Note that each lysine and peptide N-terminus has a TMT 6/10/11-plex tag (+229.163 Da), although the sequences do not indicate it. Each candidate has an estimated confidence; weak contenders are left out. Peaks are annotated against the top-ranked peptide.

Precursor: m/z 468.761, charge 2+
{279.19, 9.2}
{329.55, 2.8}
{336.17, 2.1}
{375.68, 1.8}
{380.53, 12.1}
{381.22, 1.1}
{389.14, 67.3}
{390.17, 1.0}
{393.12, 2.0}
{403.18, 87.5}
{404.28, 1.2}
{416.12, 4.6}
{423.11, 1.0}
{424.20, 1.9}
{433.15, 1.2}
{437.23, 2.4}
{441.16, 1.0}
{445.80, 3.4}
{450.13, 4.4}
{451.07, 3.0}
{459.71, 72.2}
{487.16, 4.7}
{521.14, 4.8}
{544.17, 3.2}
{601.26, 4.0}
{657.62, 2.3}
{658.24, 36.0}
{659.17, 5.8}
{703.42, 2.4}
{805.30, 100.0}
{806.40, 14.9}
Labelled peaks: 279.19 y(2), 336.17 y(3), 416.12 b(1), 450.13 y(5), 459.71 p-H2O++, 487.16 b(2), 521.14 y(6), 544.17 b(3), 601.26 b(4), 658.24 b(5), 659.17 b(5) isotope, 805.30 b(6), 806.40 b(6) isotope
Interpretation: WAGGGFL (prob. 0.99)
PTMs: only the fixed ones | Molecular formula: C43[13C]4H66N9[15N]O10 | Calculated monoisotopic mass: 935.5068 Da | Matched intensity: 58% | Cleavages seen: 6 of 6 | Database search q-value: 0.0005 | From protein: Serine beta-lactamase-like protein LACTB, mitochondrial (LACTB, P83111) | Organism: Homo sapiens | Order not fixed by the main ion series: none

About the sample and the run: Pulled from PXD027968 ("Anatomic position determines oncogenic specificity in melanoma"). Sample from Homo sapiens. Recorded for this sample: strain: WM3918; material: melanoma cells; genotype: CRKL overexpression; extract: anti-V5 immunoprecipitation; multiplexed groups: V5-tagged CRKL bait (6 replicates) and untagged CRKL control (5 replicates). For digestion, trypsin was used. Run on Orbitrap Fusion Lumos, fragmented with CID. Expect fragment mass errors of up to 0.5 m/z.